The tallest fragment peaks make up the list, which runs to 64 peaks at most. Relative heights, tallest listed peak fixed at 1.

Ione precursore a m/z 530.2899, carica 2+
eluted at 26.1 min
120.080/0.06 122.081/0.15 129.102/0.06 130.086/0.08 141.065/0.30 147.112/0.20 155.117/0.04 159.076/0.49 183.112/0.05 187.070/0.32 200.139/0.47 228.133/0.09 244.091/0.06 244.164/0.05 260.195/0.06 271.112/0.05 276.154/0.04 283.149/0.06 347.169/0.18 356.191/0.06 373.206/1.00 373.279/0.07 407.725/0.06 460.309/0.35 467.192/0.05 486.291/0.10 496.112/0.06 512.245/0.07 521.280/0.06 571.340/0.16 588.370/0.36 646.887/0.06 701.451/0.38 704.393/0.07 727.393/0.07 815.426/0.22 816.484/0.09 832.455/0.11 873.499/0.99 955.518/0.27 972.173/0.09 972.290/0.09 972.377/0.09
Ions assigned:
147.112	y1
260.195	y2
373.279	y3
460.309	y4
588.370	y5
701.451	y6
816.484	y7
873.499	y8
187.070	b2
244.091	b3
129.102	y1-H2O
130.086	y1-NH3
571.340	y5-NH3
159.076	a2
521.280	parent-H2O++
Interpretation: GEGDIQSLLK
Certainty: 0.99
Also possible: none
Chemical formula: C45H78N12O17
Calculated monoisotopic mass: 1058.5608 Da
Explained intensity: 48%
Protein: DNA helicase (SS50377_10811, V6LXI7)
Taxon: Spironucleus salmonicida
Measured neutral mass: 1058.565 Da
Order not fixed by the main ion series: G1-E2

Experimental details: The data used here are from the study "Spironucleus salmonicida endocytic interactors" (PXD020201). Derived from Spironucleus salmonicida. Experimental condition: extract: native anti-HA co-immunoprecipitation eluate. Peptides were produced with trypsin as the protease. Measurements were performed with Orbitrap Fusion Lumos as the instrument.